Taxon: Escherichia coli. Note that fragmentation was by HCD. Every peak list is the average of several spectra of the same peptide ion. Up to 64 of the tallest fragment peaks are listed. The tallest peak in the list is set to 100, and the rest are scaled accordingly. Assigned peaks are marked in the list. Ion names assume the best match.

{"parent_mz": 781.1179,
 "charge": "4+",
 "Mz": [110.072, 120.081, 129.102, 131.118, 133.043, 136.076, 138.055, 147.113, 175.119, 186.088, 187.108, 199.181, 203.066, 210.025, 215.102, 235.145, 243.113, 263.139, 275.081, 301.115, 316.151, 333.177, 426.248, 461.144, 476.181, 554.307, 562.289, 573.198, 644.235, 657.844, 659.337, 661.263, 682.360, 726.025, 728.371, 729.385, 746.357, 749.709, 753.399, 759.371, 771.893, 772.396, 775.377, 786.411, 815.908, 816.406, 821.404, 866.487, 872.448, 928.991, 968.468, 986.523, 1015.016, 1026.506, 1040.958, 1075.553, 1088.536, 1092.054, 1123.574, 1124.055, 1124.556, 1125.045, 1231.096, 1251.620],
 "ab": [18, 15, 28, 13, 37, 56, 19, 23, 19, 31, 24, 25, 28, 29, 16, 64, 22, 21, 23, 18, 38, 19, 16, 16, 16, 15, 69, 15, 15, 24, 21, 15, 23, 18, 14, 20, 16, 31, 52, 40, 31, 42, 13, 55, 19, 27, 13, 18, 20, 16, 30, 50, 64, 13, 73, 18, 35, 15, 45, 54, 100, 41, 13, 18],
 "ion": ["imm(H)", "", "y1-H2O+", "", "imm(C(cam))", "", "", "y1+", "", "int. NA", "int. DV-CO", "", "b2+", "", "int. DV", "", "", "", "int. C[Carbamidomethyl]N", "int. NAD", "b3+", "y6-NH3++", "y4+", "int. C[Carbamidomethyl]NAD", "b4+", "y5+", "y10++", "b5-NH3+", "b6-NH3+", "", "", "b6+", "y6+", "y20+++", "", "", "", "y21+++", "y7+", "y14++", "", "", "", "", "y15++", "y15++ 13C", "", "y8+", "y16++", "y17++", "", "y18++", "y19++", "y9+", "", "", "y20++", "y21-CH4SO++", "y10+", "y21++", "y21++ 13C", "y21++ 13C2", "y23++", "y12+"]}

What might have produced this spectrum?
1. SDLC[Carbamidomethyl]NADVAM[Oxidation]GDLLIHEGAPC[Carbamidomethyl]IAQQHAAK (prob. 99%)

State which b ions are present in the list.
b2, b3, b4 and b6.

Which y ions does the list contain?
y1, y4, y5, y6, y7, y8, y9, y10, y12, y14, y15, y16, y17, y18, y19, y20, y21 and y23.

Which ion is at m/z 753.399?
The ion at m/z 753.399 is y7+, corresponding to the last 7 residues (AQQHAAK), charge 1+.